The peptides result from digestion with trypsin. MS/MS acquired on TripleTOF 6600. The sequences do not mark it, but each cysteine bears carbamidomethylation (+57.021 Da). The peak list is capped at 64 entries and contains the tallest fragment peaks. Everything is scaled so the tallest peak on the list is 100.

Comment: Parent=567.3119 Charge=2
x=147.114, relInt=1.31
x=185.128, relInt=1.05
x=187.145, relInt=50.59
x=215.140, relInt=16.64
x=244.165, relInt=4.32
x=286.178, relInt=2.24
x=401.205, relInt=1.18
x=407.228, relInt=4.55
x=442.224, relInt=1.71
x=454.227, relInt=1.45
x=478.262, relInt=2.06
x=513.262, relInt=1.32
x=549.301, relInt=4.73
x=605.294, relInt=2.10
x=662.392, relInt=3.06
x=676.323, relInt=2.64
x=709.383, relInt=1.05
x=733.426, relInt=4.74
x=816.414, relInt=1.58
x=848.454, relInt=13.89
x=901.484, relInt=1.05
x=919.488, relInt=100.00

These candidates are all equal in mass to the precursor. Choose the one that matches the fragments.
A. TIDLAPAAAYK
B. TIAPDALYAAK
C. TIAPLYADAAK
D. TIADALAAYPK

Candidate D: TIADALAAYPK.

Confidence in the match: almost certain, 99%
Ion assignments:
y1: 147.11
int. IA: 185.13
a2: 187.15
b2: 215.14
y2: 244.17
b3: 286.18
b4: 401.21
y3: 407.23
b5-H2O: 454.23
y4: 478.26
y5: 549.30
y6: 662.39
b8-H2O: 709.38
y7: 733.43
y8: 848.45
y9-H2O: 901.48
y9: 919.49